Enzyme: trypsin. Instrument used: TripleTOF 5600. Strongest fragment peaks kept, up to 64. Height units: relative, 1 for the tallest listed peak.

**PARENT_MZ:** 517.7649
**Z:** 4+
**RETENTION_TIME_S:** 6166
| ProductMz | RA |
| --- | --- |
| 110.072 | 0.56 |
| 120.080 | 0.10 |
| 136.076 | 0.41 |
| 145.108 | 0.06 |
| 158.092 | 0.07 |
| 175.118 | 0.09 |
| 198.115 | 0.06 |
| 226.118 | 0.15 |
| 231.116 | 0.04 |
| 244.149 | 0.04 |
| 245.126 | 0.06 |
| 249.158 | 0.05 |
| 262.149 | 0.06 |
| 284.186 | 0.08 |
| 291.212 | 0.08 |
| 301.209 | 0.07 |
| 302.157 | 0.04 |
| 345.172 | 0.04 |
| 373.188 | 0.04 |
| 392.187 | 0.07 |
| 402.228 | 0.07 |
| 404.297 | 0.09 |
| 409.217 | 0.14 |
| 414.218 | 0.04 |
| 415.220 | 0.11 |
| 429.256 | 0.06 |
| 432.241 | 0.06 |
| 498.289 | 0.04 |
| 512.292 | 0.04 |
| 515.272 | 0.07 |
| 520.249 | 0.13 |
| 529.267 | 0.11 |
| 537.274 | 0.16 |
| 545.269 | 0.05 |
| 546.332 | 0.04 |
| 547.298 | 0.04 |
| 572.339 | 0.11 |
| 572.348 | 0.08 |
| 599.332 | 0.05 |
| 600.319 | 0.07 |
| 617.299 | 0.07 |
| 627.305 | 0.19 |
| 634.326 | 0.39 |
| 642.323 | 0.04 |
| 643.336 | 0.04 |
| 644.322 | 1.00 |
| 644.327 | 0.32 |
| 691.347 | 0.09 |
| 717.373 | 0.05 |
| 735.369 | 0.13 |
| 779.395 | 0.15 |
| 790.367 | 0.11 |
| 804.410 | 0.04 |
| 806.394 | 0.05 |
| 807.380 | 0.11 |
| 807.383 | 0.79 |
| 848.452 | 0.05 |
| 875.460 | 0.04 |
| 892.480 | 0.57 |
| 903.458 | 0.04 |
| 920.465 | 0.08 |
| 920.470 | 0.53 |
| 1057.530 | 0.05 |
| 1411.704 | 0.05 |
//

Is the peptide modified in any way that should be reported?
Yes, the following: an iTRAQ 4-plex tag on the N-terminus.

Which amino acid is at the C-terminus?
Arginine, R.

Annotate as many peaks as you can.
m/z 175.118: y1
m/z 262.149: y2
m/z 409.217: y3
m/z 537.274: y4
m/z 634.326: y5
m/z 735.369: y6
m/z 848.452: y7
m/z 301.209: b1
m/z 432.241: b2
m/z 644.327: b4
m/z 807.383: b5
m/z 920.470: b6
m/z 1057.530: b7
m/z 529.267: b7²⁺
m/z 158.092: y1-NH3
m/z 245.126: y2-NH3
m/z 392.187: y3-NH3
m/z 520.249: y4-NH3
m/z 617.299: y5-NH3
m/z 717.373: y6-H2O
m/z 415.220: b2-NH3
m/z 627.305: b4-NH3
m/z 790.367: b5-NH3
m/z 903.458: b6-NH3
m/z 779.395: a5
m/z 892.480: a6
m/z 226.118: internal PQ
m/z 110.072: Imm-H
m/z 120.080: Imm-F
m/z 136.076: Imm-Y
m/z 145.108: cleaved tag

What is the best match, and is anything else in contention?
[+144.1021]-RMPDYIHYITPQFSR 99%

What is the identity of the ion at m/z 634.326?
m/z 634.326 is identified as y5, representing the last 5 residues (PQFSR), charge 1+.

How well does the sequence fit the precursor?
The theoretical value, m/z 517.7693, yields a relative error of -8.5 ppm.

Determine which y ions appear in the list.
y1, y2, y3, y4, y5, y6 and y7.

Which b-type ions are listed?
b1, b2, b4, b5, b6 and b7.